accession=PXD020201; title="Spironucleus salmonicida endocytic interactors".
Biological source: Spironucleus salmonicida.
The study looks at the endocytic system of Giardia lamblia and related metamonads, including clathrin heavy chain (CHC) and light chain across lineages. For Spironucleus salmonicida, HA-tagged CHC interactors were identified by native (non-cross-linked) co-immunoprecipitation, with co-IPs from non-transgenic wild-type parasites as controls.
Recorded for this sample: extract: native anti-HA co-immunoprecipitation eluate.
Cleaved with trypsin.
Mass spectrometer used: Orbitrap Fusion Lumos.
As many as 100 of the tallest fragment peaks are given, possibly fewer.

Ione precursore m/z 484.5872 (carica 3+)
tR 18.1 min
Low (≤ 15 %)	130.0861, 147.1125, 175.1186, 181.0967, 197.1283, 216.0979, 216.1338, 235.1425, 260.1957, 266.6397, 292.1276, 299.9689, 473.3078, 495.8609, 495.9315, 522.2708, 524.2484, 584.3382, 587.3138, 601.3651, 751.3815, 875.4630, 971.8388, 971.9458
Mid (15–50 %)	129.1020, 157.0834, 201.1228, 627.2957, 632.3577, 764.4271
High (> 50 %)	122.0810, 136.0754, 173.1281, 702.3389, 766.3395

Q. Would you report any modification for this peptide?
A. No, there is none to report.

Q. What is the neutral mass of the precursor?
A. The neutral mass is 1450.740 Da, from (m/z − 1.00728) × 3.

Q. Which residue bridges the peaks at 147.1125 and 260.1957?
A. The spacing comes out at 113.0832. That corresponds to leucine or isoleucine (L/I), residue mass 113.0841.

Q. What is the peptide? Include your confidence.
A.
1. SKNTEQYQNVLK - confident, 99%

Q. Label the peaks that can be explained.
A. 136.0754: imm Y, 129.1020: y1-H2O, 764.4271: y6, 473.3078: y4, 147.1125: y1, 260.1957: y2, 601.3651: y5, 584.3382: y5-NH3, 875.4630: y7-NH3, 216.1338: b2, 130.0861: y1-NH3

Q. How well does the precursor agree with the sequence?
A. The m/z should be 484.5878 in theory, so the error is -1.3 ppm.

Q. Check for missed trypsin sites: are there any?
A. The number of missed sites is 1: after K2.

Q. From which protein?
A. DNA topoisomerase 2 (SS50377_13891, V6LMQ8), residues 1014 to 1025.